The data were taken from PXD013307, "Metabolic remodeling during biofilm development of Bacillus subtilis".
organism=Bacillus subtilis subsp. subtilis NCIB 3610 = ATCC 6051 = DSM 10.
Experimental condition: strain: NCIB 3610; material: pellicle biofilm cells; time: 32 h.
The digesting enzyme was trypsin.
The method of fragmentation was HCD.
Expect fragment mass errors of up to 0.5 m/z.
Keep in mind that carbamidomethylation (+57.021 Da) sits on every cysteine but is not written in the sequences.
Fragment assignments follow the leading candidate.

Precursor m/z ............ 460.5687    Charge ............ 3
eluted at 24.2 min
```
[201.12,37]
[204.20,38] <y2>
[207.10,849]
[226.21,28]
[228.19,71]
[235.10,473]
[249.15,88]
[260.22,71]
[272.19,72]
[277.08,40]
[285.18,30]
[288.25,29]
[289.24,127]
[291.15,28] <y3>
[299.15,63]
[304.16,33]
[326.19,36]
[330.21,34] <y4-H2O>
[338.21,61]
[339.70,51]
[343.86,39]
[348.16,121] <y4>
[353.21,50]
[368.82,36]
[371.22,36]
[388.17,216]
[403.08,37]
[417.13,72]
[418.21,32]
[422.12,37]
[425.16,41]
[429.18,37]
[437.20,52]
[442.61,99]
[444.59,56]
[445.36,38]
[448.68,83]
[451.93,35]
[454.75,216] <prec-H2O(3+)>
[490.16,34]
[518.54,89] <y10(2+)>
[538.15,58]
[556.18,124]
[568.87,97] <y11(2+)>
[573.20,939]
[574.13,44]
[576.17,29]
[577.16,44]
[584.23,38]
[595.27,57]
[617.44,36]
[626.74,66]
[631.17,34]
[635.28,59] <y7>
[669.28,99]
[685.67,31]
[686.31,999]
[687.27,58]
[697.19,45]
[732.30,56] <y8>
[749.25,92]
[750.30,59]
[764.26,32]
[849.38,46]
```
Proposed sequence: QDTFRPSSLGSGK (90%)
Modifications: none
Source protein: Plipastatin synthase subunit C (ppsC, P39847)
Location: 2453-2465
Order not fixed by the main ion series: Q1-D2, F4-R5, S7-L9, G12-K13